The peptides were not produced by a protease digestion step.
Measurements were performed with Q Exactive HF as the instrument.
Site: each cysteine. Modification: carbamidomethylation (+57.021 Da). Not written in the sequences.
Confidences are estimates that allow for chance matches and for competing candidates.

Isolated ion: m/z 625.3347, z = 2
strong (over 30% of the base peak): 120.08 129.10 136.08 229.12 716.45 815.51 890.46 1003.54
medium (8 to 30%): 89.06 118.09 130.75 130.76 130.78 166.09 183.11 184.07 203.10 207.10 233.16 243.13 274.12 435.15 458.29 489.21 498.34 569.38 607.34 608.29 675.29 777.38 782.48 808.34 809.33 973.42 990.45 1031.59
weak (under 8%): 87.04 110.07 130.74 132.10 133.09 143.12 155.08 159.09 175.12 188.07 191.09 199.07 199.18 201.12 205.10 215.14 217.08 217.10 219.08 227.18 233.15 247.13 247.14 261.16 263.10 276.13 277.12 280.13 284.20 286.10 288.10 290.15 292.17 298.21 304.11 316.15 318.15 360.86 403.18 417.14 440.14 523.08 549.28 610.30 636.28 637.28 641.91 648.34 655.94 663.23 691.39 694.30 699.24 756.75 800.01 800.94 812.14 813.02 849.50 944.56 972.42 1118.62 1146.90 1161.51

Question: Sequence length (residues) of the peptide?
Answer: It has 11 residues.

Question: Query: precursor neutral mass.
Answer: 1248.655 Da; that is (m/z − 1.00728) times 2.

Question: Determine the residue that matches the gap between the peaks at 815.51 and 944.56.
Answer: It works out to 129.05, which fits glutamate (E) (residue mass 129.04).

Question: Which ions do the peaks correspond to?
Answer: y1 = 175.12, y4 = 498.34, y5 = 569.38, y6 = 716.45, y7 = 815.51, y8 = 944.56, y9 = 1031.59, y10 = 1118.62, b2 = 219.08, b4 = 435.15, b3-H2O = 288.10, b4-H2O = 417.14, a2 = 191.09, int SSE-H2O = 286.10, int SSE = 304.11, int SEV = 316.15, int SSEV = 403.18, imm F = 120.08

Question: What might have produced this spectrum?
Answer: MSSEVFAPLLR
Certainty: 0.99
Alternatives: none found

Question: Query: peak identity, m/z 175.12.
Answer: What appears at m/z 175.12 is y1, namely the last residue (R), charge 1+.